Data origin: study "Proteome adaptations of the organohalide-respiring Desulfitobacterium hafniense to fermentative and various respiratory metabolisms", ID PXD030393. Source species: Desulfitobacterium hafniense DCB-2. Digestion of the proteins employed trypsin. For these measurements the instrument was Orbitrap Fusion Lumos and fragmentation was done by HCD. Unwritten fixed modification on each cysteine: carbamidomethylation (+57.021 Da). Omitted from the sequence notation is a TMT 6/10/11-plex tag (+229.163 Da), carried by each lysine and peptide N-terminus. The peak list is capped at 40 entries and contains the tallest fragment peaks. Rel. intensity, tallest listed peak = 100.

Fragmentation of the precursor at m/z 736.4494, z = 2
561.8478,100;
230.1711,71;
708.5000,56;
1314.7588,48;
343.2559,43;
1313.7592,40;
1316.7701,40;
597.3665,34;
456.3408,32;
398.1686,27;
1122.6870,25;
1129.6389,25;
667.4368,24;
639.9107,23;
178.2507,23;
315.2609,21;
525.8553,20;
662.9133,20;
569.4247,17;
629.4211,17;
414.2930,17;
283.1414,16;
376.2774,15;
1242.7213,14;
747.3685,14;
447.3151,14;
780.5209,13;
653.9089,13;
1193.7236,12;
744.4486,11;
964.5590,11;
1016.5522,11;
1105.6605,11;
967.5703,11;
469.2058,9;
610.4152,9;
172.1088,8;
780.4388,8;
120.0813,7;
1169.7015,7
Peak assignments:
y7: 747.3685
y9 +IR: 1016.5522
y10 +I: 1129.6389
b1 +L: 343.2559
b2 +I: 456.3408
b3 +I: 569.4247
b8: 1122.6870
b8++: 561.8478
b9 +A: 1193.7236
b9++: 597.3665
b10++ +I: 653.9089
b4-NH3: 708.5000
b8-NH3: 1105.6605
a1: 315.2609
int(PGQ): 283.1414
int(PGQD): 398.1686
int(PGQDA): 469.2058
imm. F: 120.0813
tag ion: 230.1711
Rank 1: LIIRPGQDAIF (99%)
Molecular formula: C66[13C]4H115N16[15N]O17; Calculated monoisotopic mass: 1470.8761 Da; Explained intensity: 58%; Termini: one end was not made by the enzyme; Order not shown by the fragments: P5-D8